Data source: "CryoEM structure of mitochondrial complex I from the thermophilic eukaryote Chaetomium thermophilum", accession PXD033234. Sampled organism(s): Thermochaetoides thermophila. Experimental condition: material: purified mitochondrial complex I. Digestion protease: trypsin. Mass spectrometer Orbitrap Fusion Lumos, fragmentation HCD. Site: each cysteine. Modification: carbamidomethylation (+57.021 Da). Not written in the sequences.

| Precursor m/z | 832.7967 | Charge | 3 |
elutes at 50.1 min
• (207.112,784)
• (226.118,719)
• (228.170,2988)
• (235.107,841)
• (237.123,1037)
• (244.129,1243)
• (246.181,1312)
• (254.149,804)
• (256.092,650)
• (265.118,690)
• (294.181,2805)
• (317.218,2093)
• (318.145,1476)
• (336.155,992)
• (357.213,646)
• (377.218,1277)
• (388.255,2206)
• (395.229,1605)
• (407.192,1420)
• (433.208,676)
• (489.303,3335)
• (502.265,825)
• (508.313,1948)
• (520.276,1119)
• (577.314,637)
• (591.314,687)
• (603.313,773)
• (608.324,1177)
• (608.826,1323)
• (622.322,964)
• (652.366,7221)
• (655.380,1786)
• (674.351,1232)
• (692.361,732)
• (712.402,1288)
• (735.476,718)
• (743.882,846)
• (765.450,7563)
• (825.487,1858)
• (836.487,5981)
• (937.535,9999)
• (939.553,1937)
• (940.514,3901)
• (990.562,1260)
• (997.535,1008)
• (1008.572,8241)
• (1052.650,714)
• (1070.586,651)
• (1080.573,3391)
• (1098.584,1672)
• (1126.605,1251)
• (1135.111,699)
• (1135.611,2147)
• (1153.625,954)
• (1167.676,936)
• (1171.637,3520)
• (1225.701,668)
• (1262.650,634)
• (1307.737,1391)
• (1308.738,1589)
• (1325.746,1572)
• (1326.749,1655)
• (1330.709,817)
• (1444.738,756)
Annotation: 207.112 (int. YA-28), 226.118 (int. ATA-18), 228.170 (b2), 235.107 (int. YA), 237.123 (int. TY-28), 244.129 (int. ATA), 246.181 (y2), 265.118 (int. TY), 294.181 (int. PPV), 317.218 (y3), 318.145 (int. TYA-18), 336.155 (int. TYA), 357.213 (int. ATAL), 388.255 (y4), 395.229 (int. PPVT), 407.192 (int. YATA), 433.208 (int. FGLD), 489.303 (y5), 508.313 (int. PPVTL), 577.314 (y11-18^2), 652.366 (y6), 655.380 (int. PPVTLF), 735.476 (b7), 765.450 (y7), 836.487 (y8), 937.535 (y9), 990.562 (y10-18), 1008.572 (y10), 1052.650 (b10), 1126.605 (y22-17^2), 1135.111 (y22^2), 1153.625 (y11-18), 1167.676 (b11), 1171.637 (y11), 1307.737 (b13-18), 1308.738 (b13-18 13C), 1325.746 (b13), 1326.749 (b13 13C), 1444.738 (y14)
Best candidate: VKPPVTLFGLDGTYATALYTAAVK (confidence 99%)
Modified residues: none
Molecular formula: C118H186N26O33
Monoisotopic mass: 2495.3676 Da
Precursor error: +0.3 ppm
Explained intensity: 73%
Backbone bonds with an ion: 14 of 23
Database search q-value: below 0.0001
Protein's organism: Chaetomium thermophilum
Measured neutral mass: 2495.368 Da
Residues the ladder does not order: V1-K2, P3-L7, F8-L10, G12-T13, V23-K24